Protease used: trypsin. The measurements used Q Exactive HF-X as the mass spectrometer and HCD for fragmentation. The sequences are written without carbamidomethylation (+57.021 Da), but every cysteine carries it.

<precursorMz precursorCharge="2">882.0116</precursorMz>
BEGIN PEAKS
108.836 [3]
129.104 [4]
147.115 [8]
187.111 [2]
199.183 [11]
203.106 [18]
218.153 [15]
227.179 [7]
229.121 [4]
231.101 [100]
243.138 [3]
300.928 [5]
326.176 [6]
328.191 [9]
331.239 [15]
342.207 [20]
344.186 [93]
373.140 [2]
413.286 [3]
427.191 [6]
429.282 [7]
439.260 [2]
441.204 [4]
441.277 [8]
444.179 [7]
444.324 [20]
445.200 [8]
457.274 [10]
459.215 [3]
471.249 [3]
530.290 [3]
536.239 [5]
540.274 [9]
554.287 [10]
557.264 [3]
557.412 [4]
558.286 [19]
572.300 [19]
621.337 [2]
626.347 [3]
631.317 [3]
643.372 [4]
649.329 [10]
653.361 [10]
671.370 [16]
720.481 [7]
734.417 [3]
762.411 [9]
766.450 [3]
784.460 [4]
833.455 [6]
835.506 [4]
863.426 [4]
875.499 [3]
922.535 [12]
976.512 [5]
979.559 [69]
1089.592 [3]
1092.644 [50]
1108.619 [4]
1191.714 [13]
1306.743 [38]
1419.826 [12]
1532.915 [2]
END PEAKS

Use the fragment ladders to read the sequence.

The neutral mass calculated from the precursor m/z 882.0116 and charge 2+ is 1762.009 Da.

The y-ion series, read from the C-terminus, with a start of 19.018 (water plus a proton):
y1 147.115: +128.097 = K
y2 218.153: +71.038 = A
y3 331.239: +113.086 = L/I
y4 444.324: +113.085 = L/I
y5 557.412: +113.088 = L/I
y6 720.481: +163.069 = Y
y7 835.506: +115.025 = D
y8 922.535: +87.029 = S
y9 979.559: +57.024 = G
y10 1092.644: +113.085 = L/I
y11 1191.714: +99.070 = V
y12 1306.743: +115.029 = D
y13 1419.826: +113.083 = L/I
y14 1532.915: +113.089 = L/I
Mass difference, last y ion to MH+: 230.10 = possibly E + T, or M + V (order not shown)

b ladder from the N-terminus, baseline proton = 1.007:
b2 231.101: +230.094 = possibly E + T, or M + V (order not shown)
b3 344.186: +113.085 = L/I
b4 457.274: +113.088 = L/I
b5 572.300: +115.026 = D
b6 671.370: +99.070 = V
b7 784.460: +113.090 = L/I

Result: (230.094 Da)LLDVLGSDYLLLAK, incomplete where a mass is shown. Leu and Ile weigh the same, so both are written L.

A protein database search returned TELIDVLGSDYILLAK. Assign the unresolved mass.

230.094: TE, 230.090 by calculation
Calculated mass 1761.976 Da; observed 1762.009 Da.

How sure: 0.99
Fragment assignments:
147.115: y1
218.153: y2
331.239: y3
444.324: y4
557.412: y5
720.481: y6
835.506: y7
922.535: y8
979.559: y9
1092.644: y10
1191.714: y11
1306.743: y12
1419.826: y13
1532.915: y14
231.101: b2
344.186: b3
457.274: b4
572.300: b5
671.370: b6
784.460: b7
129.104: y1-H2O
326.176: b3-H2O
439.260: b4-H2O
554.287: b5-H2O
653.361: b6-H2O
766.450: b7-H2O
203.106: a2
643.372: a6
199.183: int(LI-CO)
227.179: int(LI)
229.121: int(ID)
243.138: int(EL)
328.191: int(IDV)
342.207: int(LID)
441.277: int(LIDV)
471.249: int(ELID)